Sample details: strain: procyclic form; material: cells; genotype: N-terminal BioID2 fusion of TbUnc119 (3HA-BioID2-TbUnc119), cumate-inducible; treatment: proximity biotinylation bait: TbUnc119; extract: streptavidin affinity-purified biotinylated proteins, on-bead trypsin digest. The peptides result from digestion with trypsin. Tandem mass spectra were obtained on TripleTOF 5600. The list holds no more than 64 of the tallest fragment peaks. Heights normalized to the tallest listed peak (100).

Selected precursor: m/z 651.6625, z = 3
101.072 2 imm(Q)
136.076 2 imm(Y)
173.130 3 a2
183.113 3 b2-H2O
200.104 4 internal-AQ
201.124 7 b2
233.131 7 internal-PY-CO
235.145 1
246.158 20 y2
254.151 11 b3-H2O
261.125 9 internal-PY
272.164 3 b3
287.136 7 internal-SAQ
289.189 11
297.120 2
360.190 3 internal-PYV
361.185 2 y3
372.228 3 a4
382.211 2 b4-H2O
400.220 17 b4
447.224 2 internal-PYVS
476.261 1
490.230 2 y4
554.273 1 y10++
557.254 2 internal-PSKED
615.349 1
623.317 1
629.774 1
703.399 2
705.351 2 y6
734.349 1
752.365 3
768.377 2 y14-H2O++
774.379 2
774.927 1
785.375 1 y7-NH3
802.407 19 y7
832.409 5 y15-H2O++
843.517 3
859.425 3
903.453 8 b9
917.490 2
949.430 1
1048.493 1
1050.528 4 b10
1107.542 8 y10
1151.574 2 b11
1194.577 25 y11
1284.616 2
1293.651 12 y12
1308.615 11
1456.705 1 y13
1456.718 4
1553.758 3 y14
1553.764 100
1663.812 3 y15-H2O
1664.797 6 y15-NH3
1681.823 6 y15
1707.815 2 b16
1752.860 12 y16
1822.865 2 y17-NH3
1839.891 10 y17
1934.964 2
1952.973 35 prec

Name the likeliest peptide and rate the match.
LSAQPYVSGFTPSKEDAR
Assignment confidence: 0.99
Competing matches: none in contention